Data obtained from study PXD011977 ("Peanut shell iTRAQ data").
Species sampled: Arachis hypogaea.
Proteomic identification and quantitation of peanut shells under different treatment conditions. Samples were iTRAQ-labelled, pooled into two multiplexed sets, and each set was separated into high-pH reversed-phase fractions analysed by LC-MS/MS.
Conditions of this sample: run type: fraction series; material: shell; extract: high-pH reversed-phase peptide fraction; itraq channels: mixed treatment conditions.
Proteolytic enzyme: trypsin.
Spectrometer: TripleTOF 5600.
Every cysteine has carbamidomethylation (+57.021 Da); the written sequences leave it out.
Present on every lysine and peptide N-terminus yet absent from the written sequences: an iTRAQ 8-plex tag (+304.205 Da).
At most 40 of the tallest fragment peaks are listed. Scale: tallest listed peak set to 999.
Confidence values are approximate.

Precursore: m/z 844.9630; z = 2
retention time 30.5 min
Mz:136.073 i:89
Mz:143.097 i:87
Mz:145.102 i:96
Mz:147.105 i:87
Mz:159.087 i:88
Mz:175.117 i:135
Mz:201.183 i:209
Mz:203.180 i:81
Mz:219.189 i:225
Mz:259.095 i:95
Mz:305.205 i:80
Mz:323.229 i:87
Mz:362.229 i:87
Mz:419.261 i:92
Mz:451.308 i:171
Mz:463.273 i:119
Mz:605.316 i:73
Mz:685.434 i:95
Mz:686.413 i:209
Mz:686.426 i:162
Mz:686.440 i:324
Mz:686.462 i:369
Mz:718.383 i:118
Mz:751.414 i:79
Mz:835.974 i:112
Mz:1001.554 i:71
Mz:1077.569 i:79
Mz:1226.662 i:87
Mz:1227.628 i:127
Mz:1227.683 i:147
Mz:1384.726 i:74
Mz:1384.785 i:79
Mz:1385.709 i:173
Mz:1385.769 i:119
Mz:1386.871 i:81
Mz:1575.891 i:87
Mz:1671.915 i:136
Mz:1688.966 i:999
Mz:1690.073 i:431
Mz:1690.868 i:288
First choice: GTPQWMAPEVLR
Match confidence: 90%
Modified residues: only the fixed ones
Explained intensity: 7%
Observed mass: 1687.911 Da
Peaks accounted for: 175.117 -> y1; 362.229 -> b1; 463.273 -> b2; 605.316 -> y10-NH3^2